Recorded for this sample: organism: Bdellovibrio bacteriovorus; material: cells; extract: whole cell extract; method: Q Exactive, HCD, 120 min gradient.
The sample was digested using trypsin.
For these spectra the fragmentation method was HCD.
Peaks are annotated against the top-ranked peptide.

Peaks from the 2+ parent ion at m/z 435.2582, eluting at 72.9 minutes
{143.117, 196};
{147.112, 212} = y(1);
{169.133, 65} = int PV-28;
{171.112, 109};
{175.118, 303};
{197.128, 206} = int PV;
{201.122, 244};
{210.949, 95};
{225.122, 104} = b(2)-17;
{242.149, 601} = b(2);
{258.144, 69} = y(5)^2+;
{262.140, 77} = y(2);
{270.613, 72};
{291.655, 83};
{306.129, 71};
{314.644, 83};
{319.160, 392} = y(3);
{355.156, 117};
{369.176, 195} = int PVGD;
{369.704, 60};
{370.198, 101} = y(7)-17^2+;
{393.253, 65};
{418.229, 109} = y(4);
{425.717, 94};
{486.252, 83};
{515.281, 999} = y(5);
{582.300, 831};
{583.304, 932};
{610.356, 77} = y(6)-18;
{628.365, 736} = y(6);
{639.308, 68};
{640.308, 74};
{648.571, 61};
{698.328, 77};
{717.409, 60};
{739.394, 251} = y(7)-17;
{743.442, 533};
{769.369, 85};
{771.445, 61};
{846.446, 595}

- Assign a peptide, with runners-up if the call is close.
    LQLPVGDK - almost certain

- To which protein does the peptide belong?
  LPS-assembly protein LptD (lptD, Q8XA13, Escherichia coli), residues 216 to 223.

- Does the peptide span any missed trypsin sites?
  Missed cleavages: none.